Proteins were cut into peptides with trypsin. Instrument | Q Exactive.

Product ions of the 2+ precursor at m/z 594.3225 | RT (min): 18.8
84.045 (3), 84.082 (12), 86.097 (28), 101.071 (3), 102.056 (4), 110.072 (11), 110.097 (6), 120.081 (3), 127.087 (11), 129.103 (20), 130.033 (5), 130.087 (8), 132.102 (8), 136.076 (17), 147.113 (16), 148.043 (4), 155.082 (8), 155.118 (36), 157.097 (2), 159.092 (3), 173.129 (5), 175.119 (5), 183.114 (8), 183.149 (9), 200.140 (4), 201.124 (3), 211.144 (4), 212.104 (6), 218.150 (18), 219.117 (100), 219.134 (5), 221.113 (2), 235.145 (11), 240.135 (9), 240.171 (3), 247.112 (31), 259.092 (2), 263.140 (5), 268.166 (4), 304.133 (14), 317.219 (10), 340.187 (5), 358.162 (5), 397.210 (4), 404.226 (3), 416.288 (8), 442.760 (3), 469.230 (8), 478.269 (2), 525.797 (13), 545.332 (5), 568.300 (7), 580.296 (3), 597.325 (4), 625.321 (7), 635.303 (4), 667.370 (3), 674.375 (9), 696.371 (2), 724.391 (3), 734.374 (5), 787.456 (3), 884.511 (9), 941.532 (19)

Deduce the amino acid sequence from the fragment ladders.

The precursor, m/z 594.3225 with charge state 2+, has neutral mass 1186.630 Da.

y series, C-terminal residue first, counted from water plus a proton (19.018):
y1 147.113: +128.095 = K
y2 218.150: +71.037 = A
y3 317.219: +99.069 = V
y4 416.288: +99.069 = V
y5 545.332: +129.044 = E
y6 674.375: +129.043 = E
y7 787.456: +113.081 = L/I
y8 884.511: +97.055 = P
y9 941.532: +57.021 = G
Remaining mass between the last y ion and MH+: 246.11 = maybe M(+15.99) + V; order not shown

Here is the b series, read from the N-terminus and starting from a proton (1.007):
b2 247.112: +246.105 = maybe M(+15.99) + V; order not shown
b3 304.133: +57.021 = G

Result: [246.105]GPLEEVVAK, incomplete where a mass is shown. I and L are not distinguished.

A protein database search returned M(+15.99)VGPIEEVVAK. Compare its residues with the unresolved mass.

The gap of 246.105 is M(+15.99)V, calculated 246.104.
Peptide mass: 1186.627 Da (calculated).

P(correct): 99%
Peak assignments: 219.117 [a(2)], 247.112 [b(2)], 86.097 [immonium L/I], 129.103 [y(1)-18], 941.532 [y(9)], 218.150 [y(2)], 147.113 [y(1)], 304.133 [b(3)], 84.082 [immonium K-17], 127.087 [int(GP-28)], 317.219 [y(3)], 240.135 [b(3)-64], 674.375 [y(6)], 183.149 [int(PI-28)], 884.511 [y(8)], 469.230 [int(PIEE)], 416.288 [y(4)], 183.114 [b(2)-64], 155.082 [int(GP)], 130.087 [y(1)-17], 568.300 [int(PIEEV)], 340.187 [int(PIE)], 358.162 [int(EEV)], 545.332 [y(5)], 102.056 [immonium E], 211.144 [int(PI)], 268.166 [int(GPI)], 200.140 [y(2)-18], 397.210 [int(GPIE)], 787.456 [y(7)], 84.045 [immonium E-18], 442.760 [y(8)^2], 667.370 [int(PIEEVV)], 201.124 [y(2)-17], 157.097 [int(VG)], 259.092 [int(EE)]